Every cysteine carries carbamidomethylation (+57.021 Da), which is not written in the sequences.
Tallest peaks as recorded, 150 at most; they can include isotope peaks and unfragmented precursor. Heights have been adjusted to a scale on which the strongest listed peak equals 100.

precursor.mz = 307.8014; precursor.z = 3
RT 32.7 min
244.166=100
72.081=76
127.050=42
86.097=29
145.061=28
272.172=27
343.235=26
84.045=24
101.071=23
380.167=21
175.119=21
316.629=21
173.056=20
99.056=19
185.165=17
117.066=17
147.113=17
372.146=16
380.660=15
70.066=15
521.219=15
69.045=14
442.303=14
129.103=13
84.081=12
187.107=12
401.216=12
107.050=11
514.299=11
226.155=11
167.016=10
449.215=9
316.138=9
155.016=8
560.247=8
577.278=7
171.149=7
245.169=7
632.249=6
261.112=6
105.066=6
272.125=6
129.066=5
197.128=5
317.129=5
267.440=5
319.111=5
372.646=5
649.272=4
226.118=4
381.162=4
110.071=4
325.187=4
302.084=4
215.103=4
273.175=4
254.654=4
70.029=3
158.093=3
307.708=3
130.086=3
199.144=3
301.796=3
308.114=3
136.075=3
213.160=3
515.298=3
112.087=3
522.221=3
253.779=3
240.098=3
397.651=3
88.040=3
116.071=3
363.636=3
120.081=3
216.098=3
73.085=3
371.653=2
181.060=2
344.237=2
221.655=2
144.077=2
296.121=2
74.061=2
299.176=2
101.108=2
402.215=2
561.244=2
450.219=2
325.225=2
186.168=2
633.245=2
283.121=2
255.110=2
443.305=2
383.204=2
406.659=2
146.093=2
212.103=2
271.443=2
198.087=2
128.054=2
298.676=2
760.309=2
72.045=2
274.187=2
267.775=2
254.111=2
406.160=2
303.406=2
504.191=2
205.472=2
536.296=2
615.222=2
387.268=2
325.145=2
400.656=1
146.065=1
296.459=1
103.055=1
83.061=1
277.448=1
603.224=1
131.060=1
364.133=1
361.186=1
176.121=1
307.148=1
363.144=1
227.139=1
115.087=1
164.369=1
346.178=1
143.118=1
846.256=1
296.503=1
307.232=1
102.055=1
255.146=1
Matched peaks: immonium Q-NH3 at 84.045; immonium D at 88.040; a2 at 101.071; immonium R-NH3 at 112.087; b2 at 129.066; y1-NH3 at 158.093; y1 at 175.119; y1 13C at 176.121; b3-H2O at 198.087; b3 at 216.098; b4-H2O at 255.110; prec-H2O 3+ at 301.796; y5-H2O 2+ at 316.138; y5-NH3 2+ at 316.629; y5-NH3 2+ 13C at 317.129; y5 2+ at 325.145; b6 at 504.191; b7-NH3 at 615.222; b7 at 632.249; y5 at 649.272
Best hit: AGSGACQDR - 90%
Molecular formula: C33H56N14O15S; Calculated monoisotopic mass: 920.3770 Da; Mass error: +5.8 ppm; Matched intensity: 14%; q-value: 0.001; Source protein: Apolipoprotein B receptor (APOBR, Q0VD83); Protein's organism: Homo sapiens; Observed mass: 920.382 Da

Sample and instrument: Material from Homo sapiens was analysed. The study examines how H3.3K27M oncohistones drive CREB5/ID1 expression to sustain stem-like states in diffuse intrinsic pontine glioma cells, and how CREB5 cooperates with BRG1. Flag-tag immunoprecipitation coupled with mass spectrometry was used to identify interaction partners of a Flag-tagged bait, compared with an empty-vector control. Sample conditions: material: anti-Flag immunoprecipitate from whole-cell lysate; extract: Flag affinity pull-down, SDS-PAGE gel bands. Protease: trypsin. Tandem mass spectra were obtained on Q Exactive HF by means of HCD fragmentation.